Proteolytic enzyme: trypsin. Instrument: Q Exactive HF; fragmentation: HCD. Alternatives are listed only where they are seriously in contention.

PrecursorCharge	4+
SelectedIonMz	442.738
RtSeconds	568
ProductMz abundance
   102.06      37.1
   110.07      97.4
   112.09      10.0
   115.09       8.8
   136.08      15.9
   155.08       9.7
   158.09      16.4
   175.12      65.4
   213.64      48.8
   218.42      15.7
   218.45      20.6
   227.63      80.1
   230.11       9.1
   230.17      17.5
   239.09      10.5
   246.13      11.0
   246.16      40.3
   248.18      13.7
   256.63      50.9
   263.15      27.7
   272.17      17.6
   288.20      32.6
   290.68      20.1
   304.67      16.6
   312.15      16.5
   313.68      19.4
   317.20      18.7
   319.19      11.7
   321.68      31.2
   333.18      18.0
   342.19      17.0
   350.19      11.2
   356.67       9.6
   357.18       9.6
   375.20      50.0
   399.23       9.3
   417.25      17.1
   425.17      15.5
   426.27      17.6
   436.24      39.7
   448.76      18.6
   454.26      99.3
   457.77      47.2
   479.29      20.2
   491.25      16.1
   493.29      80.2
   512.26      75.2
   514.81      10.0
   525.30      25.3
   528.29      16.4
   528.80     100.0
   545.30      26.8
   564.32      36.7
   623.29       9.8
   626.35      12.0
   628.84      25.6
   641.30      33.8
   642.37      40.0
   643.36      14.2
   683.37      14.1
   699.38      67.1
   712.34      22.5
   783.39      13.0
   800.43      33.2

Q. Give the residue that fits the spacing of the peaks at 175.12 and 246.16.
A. The distance between the peaks is 71.04, which fits the residue mass of alanine (A), 71.04.

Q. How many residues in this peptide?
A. A total of 15 residues.

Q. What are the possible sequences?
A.
#1 (+229.16)-RPASVSSAAAEHEAR (firm, 99%)

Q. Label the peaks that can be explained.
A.
  528.80 b9²⁺
  110.07 Imm-H
  493.29 b8²⁺
  512.26 y4
  175.12 y1
  256.63 y4²⁺
  375.20 y3
  457.77 b7²⁺
  246.16 y2
  102.06 Imm-E
  564.32 b10²⁺
  641.30 y5
  628.84 b11²⁺
  712.34 y6
  448.76 b7-H2O²⁺
  230.17 whole tag
  312.15 y5-H2O²⁺
  158.09 y1-NH3
  112.09 Imm-R-NH3
  623.29 y5-H2O
  357.18 y3-H2O
  356.67 y6²⁺
  230.11 SAA internal

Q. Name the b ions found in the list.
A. b7, b8, b9, b10 and b11.

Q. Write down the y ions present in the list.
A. y1, y2, y3, y4, y5 and y6.